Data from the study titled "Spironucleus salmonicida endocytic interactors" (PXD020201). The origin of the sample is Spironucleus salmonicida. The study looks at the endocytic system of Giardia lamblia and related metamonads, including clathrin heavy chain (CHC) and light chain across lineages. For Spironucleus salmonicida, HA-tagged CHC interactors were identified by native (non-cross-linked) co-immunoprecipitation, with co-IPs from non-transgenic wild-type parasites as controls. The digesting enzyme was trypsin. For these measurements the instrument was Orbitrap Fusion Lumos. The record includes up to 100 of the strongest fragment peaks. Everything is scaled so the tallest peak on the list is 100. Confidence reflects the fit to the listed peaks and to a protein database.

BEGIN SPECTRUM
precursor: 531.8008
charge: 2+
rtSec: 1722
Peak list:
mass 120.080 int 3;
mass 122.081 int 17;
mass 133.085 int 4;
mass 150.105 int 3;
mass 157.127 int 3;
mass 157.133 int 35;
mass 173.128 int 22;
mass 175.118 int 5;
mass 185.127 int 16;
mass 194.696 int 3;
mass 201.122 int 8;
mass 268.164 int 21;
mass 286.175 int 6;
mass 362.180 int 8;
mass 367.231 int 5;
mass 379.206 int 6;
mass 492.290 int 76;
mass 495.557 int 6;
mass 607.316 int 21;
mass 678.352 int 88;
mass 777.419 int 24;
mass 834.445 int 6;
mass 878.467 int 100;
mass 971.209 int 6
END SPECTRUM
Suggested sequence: AITVADIGFR (prob. 99%)
Modifications: none | Elemental formula: C48H79N13O14 | Matched intensity: 90% | Bond coverage: 7 of 9 | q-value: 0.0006 | Protein match: Nucleosome-binding factor SPN, POB3 subunit (SS50377_14079, V6LPC1) | Species: Spironucleus salmonicida | Neutral mass: 1061.587 Da | Residues whose order the peaks leave open: A1-I2, G8-F9
Explained peaks: 175.118 y1+ | 379.206 y3+ | 492.290 y4+ | 607.316 y5+ | 678.352 y6+ | 777.419 y7+ | 878.467 y8+ | 185.127 b2+ | 286.175 b3+ | 362.180 y3-NH3+ | 268.164 b3-H2O+ | 367.231 b4-H2O+ | 157.133 a2+ | 173.128 internal-TV-CO | 201.122 internal-TV | 120.080 imm F